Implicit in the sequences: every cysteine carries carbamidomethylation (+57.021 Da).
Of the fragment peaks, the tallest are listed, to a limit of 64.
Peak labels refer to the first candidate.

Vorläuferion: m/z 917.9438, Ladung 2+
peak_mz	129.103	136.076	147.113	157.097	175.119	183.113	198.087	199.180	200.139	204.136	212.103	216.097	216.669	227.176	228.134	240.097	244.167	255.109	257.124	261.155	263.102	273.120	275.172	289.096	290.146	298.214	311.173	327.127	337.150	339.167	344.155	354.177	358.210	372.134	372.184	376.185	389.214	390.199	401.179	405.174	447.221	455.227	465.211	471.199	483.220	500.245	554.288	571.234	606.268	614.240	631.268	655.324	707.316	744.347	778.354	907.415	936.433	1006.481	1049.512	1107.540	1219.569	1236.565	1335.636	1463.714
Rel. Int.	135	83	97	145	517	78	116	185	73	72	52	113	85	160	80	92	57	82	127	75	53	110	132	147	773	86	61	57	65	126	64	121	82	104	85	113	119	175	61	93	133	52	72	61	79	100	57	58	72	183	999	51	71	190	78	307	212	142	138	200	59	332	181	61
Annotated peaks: a2 at 129.103, Imm-Y at 136.076, b2 at 157.097, y1 at 175.119, SQ-H2O internal at 198.087, QV-CO internal at 200.139, SQ internal at 216.097, QV internal at 228.134, QQ internal at 257.124, y2-NH3 at 273.120, y2 at 290.146, SQQ internal at 344.155, b4-H2O at 354.177, b4 at 372.184, GSQQ internal at 401.179, y3 at 405.174, b5-NH3 at 483.220, b5 at 500.245, y5-NH3 at 614.240, y5 at 631.268, y6 at 744.347, y7 at 907.415, y8 at 1006.481, y9 at 1107.540, y10 at 1236.565, y11 at 1335.636, y12 at 1463.714
Candidates:
1. VGSQQVETVYIPEDDR (firm)
Modified residues: none
Chemical formula: C78H123N21O30
Precursor mass error: -0.8 ppm
Intensity explained: 61%
Cleavages seen: 12 of 15
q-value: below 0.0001
Source protein: Dual-specificity RNA methyltransferase RlmN (rlmN, B4EZT6)
Residues: 108-123
Organism: Proteus mirabilis
Order not fixed by the main ion series: V1-G2, S3-Q4, P12-E13

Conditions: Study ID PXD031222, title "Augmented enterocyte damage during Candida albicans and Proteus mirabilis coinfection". Species in the dataset: Candida albicans and Proteus mirabilis HI4320. Experimental condition: strain: HI4320; medium: KBM cell culture medium; treatment: none (unconditioned medium); time: 5 h. Proteins were subjected to digestion with trypsin. MS/MS acquired on Q Exactive HF.